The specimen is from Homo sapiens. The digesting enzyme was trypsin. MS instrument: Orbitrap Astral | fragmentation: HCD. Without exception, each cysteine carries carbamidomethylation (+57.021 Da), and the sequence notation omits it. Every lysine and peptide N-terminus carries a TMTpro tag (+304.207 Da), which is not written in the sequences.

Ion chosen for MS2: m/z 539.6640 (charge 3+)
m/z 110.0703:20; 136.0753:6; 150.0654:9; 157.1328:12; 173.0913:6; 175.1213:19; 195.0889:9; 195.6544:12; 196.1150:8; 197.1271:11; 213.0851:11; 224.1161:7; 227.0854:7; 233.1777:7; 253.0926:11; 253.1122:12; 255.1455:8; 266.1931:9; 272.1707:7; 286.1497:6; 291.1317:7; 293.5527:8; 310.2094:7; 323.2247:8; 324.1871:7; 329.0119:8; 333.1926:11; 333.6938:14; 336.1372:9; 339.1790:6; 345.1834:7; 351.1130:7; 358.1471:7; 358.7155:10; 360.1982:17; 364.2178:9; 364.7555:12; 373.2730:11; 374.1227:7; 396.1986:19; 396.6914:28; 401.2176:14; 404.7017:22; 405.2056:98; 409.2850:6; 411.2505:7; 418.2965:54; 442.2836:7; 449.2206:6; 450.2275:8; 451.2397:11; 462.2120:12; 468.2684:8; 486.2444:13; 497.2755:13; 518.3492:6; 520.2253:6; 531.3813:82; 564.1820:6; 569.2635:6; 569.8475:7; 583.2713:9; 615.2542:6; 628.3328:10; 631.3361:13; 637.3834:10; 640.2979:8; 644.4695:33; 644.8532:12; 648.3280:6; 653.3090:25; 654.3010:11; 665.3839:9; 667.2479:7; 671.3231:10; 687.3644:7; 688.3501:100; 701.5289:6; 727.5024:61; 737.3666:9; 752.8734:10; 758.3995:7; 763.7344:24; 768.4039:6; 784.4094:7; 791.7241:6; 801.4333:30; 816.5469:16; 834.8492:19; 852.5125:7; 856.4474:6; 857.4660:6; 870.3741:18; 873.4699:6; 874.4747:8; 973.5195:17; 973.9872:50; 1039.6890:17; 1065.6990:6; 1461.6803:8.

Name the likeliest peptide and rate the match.
LLLTAIGYGHVR
Posterior probability: 0.99

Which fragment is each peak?
ion	m/z
H immonium	110.0703
Y immonium	136.0753
y1	175.1213
internal-YGH	358.1471
y7²⁺	401.2176
y3	411.2505
b1	418.2965
y4-NH3	451.2397
y4	468.2684
b2	531.3813
y5	631.3361
b3	644.4695
y6-NH3	671.3231
y6	688.3501
b4-H2O	727.5024
y7-NH3	784.4094
y7	801.4333
b5	816.5469
y9	973.5195

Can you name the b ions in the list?
b1, b2, b3 and b5.

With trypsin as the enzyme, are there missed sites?
Count: 0.

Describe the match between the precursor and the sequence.
The calculated m/z equals 539.6651; accordingly, the error equals -2.0 ppm.

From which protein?
Ubiquitin carboxyl-terminal hydrolase 9X (USP9X, Q93008), residues 1157 to 1168; number of other genes with the same peptide: 1.